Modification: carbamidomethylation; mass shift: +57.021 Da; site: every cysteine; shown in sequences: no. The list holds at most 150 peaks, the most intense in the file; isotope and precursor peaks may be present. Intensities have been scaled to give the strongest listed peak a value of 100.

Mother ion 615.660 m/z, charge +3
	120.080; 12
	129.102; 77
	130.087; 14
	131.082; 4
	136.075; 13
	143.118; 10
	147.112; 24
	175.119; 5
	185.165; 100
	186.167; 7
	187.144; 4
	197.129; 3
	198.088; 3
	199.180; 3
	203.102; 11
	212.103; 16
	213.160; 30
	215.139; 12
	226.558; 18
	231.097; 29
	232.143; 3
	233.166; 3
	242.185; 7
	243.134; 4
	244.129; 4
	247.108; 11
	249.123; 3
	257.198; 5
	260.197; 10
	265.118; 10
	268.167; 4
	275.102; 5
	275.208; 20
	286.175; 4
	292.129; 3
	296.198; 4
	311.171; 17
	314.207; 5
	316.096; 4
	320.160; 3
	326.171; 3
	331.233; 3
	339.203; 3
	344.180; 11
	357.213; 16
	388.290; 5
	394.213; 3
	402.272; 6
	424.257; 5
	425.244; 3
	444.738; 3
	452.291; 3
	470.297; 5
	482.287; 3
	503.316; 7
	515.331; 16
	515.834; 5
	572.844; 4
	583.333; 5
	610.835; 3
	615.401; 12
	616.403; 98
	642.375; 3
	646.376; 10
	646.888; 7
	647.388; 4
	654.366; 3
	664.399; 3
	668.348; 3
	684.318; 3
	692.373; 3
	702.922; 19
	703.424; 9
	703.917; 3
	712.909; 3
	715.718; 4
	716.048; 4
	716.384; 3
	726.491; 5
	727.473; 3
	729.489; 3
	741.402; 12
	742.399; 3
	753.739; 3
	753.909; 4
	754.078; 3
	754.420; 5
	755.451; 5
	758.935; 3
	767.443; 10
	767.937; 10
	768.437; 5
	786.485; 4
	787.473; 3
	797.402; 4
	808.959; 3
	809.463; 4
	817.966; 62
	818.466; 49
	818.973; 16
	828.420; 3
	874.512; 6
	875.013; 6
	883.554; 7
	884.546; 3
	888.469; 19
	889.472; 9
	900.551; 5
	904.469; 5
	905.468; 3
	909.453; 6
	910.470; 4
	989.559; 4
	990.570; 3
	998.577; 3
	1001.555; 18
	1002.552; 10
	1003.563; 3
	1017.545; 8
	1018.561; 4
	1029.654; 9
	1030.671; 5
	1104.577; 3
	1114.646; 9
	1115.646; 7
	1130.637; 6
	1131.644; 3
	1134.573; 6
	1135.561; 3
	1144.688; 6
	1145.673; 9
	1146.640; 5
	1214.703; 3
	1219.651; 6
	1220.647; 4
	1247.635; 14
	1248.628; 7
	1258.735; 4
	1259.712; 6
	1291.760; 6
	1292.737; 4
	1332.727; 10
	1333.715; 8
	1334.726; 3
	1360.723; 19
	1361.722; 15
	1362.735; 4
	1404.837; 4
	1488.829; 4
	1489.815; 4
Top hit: EYQPNVILFSATHIGR, strong
Modified residues: none
Molecular formula: C84H129N23O24
Monoisotopic mass: 1843.9581 Da
Intensity explained: 12%
Bonds covered: 10 of 15
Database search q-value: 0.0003
Protein's organism: Fervidobacterium pennivorans
Labelled peaks: y8 (888.469); y9 (1001.555); imm. Y (136.075); imm. F (120.080); y7 (741.402); y9 M+1 (1002.552); a2 (265.118); y10 (1114.646); y8 M+1 (889.472); y10 M+1 (1115.646); b2-H2O (275.102); y1 (175.119); y5 (583.333); y7 M+1 (742.399); b9 (1104.577); y8 2+ (444.738); y6 (654.366); y9 M+2 (1003.563); y2 (232.143); y4 (482.287); y13 2+ (712.909)
Probably mixed in: VITELFDFRPGAIIKK [z=3] - y1 (147.112); b2 (213.160); y2 (275.208); b3 (314.207); y3 (388.290); y7 (726.491); y9 (1029.654); y10 (1144.688); y11 (1291.760); y12 (1404.837)

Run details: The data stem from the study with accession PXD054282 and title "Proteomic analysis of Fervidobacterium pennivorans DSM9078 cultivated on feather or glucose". Sample source (organism): Fervidobacterium pennivorans DSM 9078. The protein sample was treated with trypsin for digestion. The instrument in this experiment was Orbitrap Exploris 480.